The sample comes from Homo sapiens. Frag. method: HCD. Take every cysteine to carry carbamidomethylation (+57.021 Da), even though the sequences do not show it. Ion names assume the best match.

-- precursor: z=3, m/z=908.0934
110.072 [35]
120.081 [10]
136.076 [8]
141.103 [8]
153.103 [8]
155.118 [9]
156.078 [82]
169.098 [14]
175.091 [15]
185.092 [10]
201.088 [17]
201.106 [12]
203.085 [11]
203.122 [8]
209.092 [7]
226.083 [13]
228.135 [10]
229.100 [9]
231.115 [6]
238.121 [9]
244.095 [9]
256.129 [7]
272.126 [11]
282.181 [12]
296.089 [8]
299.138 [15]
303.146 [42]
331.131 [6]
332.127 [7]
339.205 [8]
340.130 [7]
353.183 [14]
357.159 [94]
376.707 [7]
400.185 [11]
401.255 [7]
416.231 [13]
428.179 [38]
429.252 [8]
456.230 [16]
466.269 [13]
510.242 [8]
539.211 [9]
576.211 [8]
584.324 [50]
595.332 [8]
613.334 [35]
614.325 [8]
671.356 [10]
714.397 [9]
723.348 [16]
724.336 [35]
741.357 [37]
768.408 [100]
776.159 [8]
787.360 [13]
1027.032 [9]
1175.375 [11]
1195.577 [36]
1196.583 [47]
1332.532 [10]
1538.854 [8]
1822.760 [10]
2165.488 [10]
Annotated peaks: 110.072 imm(H), 120.081 imm(F), 141.103 int PA-28, 156.078 y1, 169.098 int PA, 175.091 int MA-28, 185.092 int PS, 201.088 b2, 201.106 int PM-28, 203.085 int MA, 226.083 int NE-18, 228.135 int LN, 229.100 int PM, 238.121 int SPA-18, 244.095 int NE, 256.129 int SPA, 272.126 b3, 282.181 int PAL, 299.138 int PSN, 303.146 y2, 332.127 int MAE, 353.183 int PSPA, 357.159 int QPM, 416.231 y3, 428.179 int EPSN, 429.252 int PALF, 456.230 int PMQV, 466.269 int PSPAL, 584.324 y5, 613.334 int PSPALF, 671.356 y6, 723.348 b7-18, 724.336 b7-17, 741.357 b7, 768.408 y7, 1195.577 y11, 1196.583 b11
Proposed sequence: EAALNNQPMQVMAEPSNEPSPALFH (0.90)
PTMs: none
Calculated mass: 2721.2527 Da
Explained intensity: 80%
Bonds covered: 11 of 24
Protein match: Histone-lysine N-methyltransferase SMYD1 (SMYD1, Q8NB12)
Position in protein: 463-487
Observed mass: 2721.258 Da
Order not shown by the fragments: E1-A2, L4-Q7, P8-V11, M12-E14, P15-E18, P21-A22